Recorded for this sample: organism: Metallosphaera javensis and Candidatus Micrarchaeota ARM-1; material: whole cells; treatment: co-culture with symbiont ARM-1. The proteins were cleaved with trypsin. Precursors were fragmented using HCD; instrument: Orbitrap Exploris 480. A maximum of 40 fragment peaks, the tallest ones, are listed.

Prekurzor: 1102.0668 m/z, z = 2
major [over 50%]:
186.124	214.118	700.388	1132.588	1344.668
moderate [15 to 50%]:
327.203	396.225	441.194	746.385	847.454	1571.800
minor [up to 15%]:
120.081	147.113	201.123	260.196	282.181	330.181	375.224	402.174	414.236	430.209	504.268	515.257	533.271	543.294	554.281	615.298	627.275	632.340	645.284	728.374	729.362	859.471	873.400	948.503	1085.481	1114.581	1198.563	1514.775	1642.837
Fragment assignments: y1+ +K at 147.113, y2+ +I at 260.196, y3+ +D at 375.224, y4+ +E at 504.268, y6+ +PV at 700.388, y7+ +F at 847.454, y8+ +T at 948.503, y10+ +PS at 1132.588, y12+ +PD at 1344.668, y14+ +GL at 1514.775, y15+ +G at 1571.800, y16+ +A at 1642.837, b2+ +NV at 214.118, b3+ +I at 327.203, b4+ +S at 414.236, b6+ +FA at 632.340, b8+ +GG at 746.385, b9+ +L at 859.471, y10-H2O+ at 1114.581, b4-H2O+ at 396.225, b5-H2O+ at 543.294, b8-H2O+ at 728.374, b8-NH3+ at 729.362, a2+ at 186.124, int. IS at 201.123, int. PVEDI at 554.281, int. PDPSTF at 645.284, imm F at 120.081
Peptide call: NVISFAGGLPDPSTFPVEDIK
Confidence in the match: almost certain
Formula: C101H155N23O32
Monoisotopic mass: 2202.1208 Da
Precursor error: -0.8 ppm
Intensity explained: 85%
Cleavages seen: 16 of 20
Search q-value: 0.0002
Neutral mass: 2202.119 Da
Stretches of unproven order: N1-V2, P10-D11, P12-S13, P16-V17